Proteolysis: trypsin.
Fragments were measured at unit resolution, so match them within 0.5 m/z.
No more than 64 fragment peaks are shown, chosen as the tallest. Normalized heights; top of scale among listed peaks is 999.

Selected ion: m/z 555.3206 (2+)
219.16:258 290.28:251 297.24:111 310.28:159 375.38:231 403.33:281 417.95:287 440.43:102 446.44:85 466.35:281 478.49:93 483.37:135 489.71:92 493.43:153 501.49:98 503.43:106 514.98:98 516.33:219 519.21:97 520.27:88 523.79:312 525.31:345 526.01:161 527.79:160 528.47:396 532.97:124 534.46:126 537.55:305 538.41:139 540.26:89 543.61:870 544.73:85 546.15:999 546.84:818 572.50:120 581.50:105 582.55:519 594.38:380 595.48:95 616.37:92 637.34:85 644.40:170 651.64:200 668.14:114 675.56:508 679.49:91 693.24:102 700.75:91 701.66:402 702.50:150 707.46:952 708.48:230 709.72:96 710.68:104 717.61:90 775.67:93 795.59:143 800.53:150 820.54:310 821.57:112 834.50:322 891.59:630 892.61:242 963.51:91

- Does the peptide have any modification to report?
  No.

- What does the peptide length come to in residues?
  The peptide is 10 residues long.

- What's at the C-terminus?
  Lysine (K)

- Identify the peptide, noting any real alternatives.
  FAAILQGVYK
ID confidence: 0.99

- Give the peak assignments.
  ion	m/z
y2 +YK	310.28
y4 +GV	466.35
y5 +Q	594.38
y6 +L	707.46
y7 +I	820.54
y8 +A	891.59
y8^2	446.44
b2 +FA	219.16
b3 +A	290.28
b4 +I	403.33
b5 +L	516.33
b6 +Q	644.40
b8 +GV	800.53
b9 +Y	963.51
a4	375.38
precursor-H2O^2	546.15
y5 isotope	595.48
y6 isotope	708.48
y7 isotope	821.57
y8 isotope	892.61

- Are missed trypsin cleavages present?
  It has none.

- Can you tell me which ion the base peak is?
  The ion precursor-H2O^2 accounts for m/z 546.15: the whole peptide after loss of water.

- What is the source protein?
  Acyl-CoA dehydrogenase family member 10 (CGI_10016329, K1PQB4), residues 558 to 567 (not unique: other genes encoding it, 3).

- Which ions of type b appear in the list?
  b2, b3, b4, b5, b6, b8 and b9.